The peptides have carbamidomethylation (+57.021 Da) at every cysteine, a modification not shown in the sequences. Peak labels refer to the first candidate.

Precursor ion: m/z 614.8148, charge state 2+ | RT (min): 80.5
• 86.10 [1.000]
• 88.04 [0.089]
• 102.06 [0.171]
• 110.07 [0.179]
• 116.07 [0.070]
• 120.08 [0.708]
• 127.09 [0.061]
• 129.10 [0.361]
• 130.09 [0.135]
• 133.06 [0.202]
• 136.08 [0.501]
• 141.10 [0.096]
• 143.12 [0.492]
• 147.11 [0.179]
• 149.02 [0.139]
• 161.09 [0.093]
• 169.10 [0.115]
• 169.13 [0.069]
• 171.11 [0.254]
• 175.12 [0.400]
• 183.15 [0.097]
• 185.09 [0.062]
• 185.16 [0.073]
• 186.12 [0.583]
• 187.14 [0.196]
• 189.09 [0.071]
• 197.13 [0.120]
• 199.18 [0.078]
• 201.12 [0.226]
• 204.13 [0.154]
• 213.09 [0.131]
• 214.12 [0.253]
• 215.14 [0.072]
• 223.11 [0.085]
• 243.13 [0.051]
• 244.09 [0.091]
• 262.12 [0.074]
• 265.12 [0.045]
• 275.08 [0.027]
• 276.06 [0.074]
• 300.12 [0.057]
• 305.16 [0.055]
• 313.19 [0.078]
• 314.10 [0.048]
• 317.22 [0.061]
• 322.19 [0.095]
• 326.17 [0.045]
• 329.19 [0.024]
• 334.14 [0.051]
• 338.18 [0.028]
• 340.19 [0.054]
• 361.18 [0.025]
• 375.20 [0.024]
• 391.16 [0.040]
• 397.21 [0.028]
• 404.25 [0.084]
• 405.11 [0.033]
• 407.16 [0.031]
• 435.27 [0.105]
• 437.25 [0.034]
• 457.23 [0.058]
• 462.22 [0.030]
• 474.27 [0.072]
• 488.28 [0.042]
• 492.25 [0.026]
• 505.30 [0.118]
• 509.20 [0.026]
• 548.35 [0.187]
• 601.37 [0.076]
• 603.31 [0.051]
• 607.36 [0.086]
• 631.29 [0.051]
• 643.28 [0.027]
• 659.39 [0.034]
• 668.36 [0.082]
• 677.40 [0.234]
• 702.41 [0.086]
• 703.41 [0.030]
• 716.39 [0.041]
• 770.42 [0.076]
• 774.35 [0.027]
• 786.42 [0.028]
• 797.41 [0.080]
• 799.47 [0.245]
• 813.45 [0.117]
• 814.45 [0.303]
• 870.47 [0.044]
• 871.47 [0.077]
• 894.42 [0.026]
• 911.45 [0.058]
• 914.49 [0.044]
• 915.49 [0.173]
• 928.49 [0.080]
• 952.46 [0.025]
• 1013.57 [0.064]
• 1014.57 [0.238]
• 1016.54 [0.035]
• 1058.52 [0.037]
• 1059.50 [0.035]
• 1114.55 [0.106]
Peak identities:
mz,ion
86.10,immonium L/I
102.06,immonium E
120.08,immonium F
129.10,y1-H2O
130.09,y1-NH3
136.08,immonium Y
143.12,a2
147.11,y1
171.11,b2
186.12,y2-H2O
204.13,y2
317.22,y3
326.17,y6-NH3(2+)
391.16,internal FNE
404.25,y4
407.16,internal NEY
505.30,y5
668.36,y6
797.41,y7
894.42,y8-NH3
911.45,y8
1058.52,y9
Peptide: AVFNEYTSLGK
Est. probability: 99%
Precursor error: +1.2 ppm | Explained intensity: 43% | Bond coverage: 9 of 10 | From protein: Annexin (G4VI66) | Location: 435-445 | Order taken from the database: A1-V2

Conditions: Material from Schistosoma mansoni was analysed. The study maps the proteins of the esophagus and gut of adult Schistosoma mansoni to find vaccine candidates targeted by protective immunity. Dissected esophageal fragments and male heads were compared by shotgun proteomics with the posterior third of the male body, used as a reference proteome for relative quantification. Experimental condition: material: male head; time: adult, 45 days after mouse infection; sex: male. Proteins were subjected to digestion with trypsin.